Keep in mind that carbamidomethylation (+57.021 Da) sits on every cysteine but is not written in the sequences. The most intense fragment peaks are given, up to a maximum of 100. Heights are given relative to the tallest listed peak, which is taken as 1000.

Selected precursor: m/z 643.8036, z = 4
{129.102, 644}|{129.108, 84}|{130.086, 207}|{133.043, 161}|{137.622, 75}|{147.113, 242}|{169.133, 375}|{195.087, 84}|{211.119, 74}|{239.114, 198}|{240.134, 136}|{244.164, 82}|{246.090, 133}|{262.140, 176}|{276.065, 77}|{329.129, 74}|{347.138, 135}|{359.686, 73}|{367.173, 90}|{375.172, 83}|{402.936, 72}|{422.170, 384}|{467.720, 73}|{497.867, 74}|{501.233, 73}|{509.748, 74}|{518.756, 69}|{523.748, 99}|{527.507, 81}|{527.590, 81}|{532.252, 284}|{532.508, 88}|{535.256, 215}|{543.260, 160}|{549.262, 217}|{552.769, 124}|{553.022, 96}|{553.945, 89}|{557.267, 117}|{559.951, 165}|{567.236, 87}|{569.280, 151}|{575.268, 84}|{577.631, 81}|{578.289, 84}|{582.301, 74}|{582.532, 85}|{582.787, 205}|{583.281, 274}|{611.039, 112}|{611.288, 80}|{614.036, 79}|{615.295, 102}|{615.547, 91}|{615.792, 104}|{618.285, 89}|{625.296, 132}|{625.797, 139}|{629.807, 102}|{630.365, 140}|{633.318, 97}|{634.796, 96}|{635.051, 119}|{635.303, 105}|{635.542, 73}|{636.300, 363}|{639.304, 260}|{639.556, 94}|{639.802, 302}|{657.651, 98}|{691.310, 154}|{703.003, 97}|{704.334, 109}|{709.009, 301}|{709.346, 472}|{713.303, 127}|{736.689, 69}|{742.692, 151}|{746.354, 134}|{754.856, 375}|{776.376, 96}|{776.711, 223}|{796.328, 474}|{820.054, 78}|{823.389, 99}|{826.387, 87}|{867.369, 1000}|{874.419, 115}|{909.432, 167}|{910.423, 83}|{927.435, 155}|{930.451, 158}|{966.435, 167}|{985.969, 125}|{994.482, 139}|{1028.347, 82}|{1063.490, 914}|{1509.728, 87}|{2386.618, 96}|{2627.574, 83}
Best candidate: GGMTTHQLTHTSEKPVACTLCDK
Confidence in the match: 99%
Molecular formula: C105H174N32O37S3
Calculated mass: 2571.1880 Da
Share of listed intensity explained: 66%
Taxon: Trichoplusia ni
Neutral mass: 2571.185 Da
Residues the ladder does not order: S12-E13
Assigned peaks: 867.369 [y7], 1063.490 [y9], 129.102 [y1-H2O], 796.328 [y6], 709.346 [y18³⁺ M+1], 422.170 [y3], 754.856 [y13²⁺], 636.300 [y5], 709.009 [y18³⁺], 532.252 [y9²⁺], 639.304 [parent-H2O⁴⁺], 147.113 [y1], 776.711 [y20³⁺ M+1], 549.262 [y14³⁺], 535.256 [y4], 130.086 [y1-NH3], 582.787 [y20⁴⁺ M+1], 239.114 [internal TH], 262.140 [y2], 966.435 [y8], 909.432 [b9-H2O], 133.043 [imm(C(cam))], 930.451 [y16²⁺], 927.435 [b9], 691.310 [b13²⁺], 569.280 [b16³⁺], 742.692 [y19³⁺], 994.482 [y17²⁺], 347.138 [b4], 746.354 [b14-H2O²⁺], 246.090 [b3], 713.303 [b7], 985.969 [y17-NH3²⁺], 704.334 [y12²⁺], 615.295 [y21⁴⁺], 823.389 [y14²⁺], 523.748 [b10-H2O²⁺], 776.376 [y20³⁺], 639.556 [parent-H2O⁴⁺ M+1], 615.547 [y21⁴⁺ M+1], 367.173 [internal THQ], 618.285 [y5-H2O], 826.387 [b8], 567.236 [b6-H2O], 582.532 [y20⁴⁺], 375.172 [internal CTL], 820.054 [y21³⁺], 276.065 [internal CD], 211.119 [internal TH-CO], 329.129 [b4-H2O]

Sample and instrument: The specimen is from Trichoplusia ni. The sample: strain: High Five cells; material: purified recombinant human UBR4/KCMF1/CALM1 complex with copurified insect proteins; extract: HisTrap affinity and size-exclusion purification. Proteins were cut into peptides with trypsin. The spectra come from Orbitrap Exploris 480, and fragmentation was by HCD.